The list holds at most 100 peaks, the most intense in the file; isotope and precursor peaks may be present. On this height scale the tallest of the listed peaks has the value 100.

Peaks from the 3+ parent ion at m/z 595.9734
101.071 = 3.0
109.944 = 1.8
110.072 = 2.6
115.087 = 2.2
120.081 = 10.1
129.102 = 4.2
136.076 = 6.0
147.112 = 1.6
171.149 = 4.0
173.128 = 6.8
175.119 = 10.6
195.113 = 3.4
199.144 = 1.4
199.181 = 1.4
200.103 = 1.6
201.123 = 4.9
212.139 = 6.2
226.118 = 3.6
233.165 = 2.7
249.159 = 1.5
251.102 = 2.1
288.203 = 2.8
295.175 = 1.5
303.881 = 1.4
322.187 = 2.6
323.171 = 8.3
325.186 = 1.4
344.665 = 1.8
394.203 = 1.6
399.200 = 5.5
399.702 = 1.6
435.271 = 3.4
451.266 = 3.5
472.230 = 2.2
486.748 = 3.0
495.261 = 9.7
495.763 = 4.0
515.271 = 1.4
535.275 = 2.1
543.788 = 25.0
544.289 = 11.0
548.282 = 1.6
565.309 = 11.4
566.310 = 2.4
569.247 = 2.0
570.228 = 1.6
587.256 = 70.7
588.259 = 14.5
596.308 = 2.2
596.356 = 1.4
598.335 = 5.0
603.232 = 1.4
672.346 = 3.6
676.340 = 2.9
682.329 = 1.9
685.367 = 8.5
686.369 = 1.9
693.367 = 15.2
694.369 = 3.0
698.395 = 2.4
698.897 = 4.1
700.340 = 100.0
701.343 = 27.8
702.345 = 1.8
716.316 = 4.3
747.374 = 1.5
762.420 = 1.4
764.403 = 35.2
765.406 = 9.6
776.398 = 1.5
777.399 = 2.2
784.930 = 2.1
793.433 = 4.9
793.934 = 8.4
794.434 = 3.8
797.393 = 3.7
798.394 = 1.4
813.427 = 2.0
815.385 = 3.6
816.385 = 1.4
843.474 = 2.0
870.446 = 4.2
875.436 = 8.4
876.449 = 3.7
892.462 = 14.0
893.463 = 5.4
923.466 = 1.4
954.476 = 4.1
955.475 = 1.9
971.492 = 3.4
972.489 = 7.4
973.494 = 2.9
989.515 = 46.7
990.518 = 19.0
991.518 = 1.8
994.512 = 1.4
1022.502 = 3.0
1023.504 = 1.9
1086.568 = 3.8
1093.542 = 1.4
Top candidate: RWEDLPPQAQNYIR - 99%
Modifications: none
Chemical formula: C80H120N24O23
Calculated mass: 1784.8958 Da
Precursor mass error: +1.4 ppm
Intensity explained: 78%
Bond coverage: 11 of 13
Measured neutral mass: 1784.898 Da
Order not fixed by the main ion series: R1-E3
Fragment assignments:
  101.071 imm(Q)
  136.076 imm(Y)
  175.119 y1
  195.113 internal-PP
  200.103 internal-QA
  226.118 internal-PQ
  288.203 y2
  323.171 internal-PPQ
  399.200 b6++
  399.702 b6++ isotope
  451.266 y3
  472.230 b3
  486.748 y8-NH3++
  495.261 y8++
  495.763 y8++ isotope
  535.275 y9-NH3++
  543.788 y9++
  544.289 y9++ isotope
  548.282 y4-NH3
  565.309 y4
  566.310 y4 isotope
  569.247 b4-H2O
  570.228 b4-NH3
  587.256 b4
  588.259 b4 isotope
  672.346 a5
  676.340 y5-NH3
  682.329 b5-H2O
  693.367 y5
  694.369 y5 isotope
  700.340 b5
  701.343 b5 isotope
  702.345 b5 2nd isotope
  747.374 y6-NH3
  764.403 y6
  765.406 y6 isotope
  797.393 b6
  798.394 b6 isotope
  875.436 y7-NH3
  892.462 y7
  893.463 y7 isotope
  972.489 y8-NH3
  973.494 y8-NH3 isotope
  989.515 y8
  990.518 y8 isotope
  991.518 y8 2nd isotope
  994.512 a8
  1022.502 b8
  1023.504 b8 isotope
  1086.568 y9
  1093.542 b9

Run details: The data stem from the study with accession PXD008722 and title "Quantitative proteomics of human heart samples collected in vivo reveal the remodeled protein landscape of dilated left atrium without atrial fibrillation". The analysed material came from Homo sapiens. Conditions of this sample: material: right atrium biopsy; clinical group: mitral valve regurgitation; fraction: 7. The digest was prepared with trypsin. MS instrument: Q Exactive | fragmentation: HCD.